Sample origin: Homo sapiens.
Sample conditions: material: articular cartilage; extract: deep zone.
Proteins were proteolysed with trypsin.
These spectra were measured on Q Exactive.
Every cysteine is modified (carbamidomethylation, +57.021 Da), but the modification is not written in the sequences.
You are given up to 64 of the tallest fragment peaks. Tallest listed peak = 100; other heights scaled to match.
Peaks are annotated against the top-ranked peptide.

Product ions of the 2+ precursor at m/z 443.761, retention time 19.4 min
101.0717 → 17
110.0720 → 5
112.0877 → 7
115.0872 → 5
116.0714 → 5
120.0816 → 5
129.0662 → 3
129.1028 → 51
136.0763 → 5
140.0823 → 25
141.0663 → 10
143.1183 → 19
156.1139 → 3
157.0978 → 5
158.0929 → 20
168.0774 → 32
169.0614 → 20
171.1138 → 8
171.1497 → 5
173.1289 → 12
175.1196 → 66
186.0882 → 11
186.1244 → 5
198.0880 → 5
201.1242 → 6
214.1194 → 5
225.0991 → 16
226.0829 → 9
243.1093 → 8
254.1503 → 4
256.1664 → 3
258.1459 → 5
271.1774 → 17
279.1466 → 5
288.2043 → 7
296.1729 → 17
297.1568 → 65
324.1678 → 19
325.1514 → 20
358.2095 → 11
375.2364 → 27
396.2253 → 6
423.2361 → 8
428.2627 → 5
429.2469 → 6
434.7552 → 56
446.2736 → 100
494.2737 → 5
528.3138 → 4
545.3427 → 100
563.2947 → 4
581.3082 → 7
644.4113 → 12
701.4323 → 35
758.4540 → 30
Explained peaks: 446.27: y4, 545.34: y5, 175.12: y1, 434.76: precursor-H2O 2+, 129.10: int. GV-CO, 701.43: y7, 168.08: b2-H2O, 758.45: y8, 375.24: y3, 325.15: b4-NH3, 169.06: b2-NH3, 158.09: a2, 324.17: b4-H2O, 143.12: int. VA-CO, 101.07: a1, 271.18: y2-NH3, 225.10: b3-H2O, 644.41: y6, 173.13: int. SL-CO, 358.21: y3-NH3, 186.09: b2, 226.08: b3-NH3, 243.11: b3, 171.11: int. VA, 423.24: b5-H2O, 581.31: b7-H2O, 112.09: imm R-NH3, 288.20: y2, 201.12: int. SL, 429.25: y4-NH3, 157.10: int. GV, 494.27: b6-H2O, 214.12: int. GGV, 428.26: y4-H2O, 258.15: int. VAS, 528.31: y5-NH3, 256.17: int. GVV
Call: QGGVVASLR
Conf.: near certain, 99%
Monoisotopic mass: 885.5032 Da
Backbone bonds with an ion: 8 of 8
Protein match: Cartilage intermediate layer protein 1 (CILP, O75339)
Precursor neutral mass: 885.507 Da
Order not shown by the fragments: none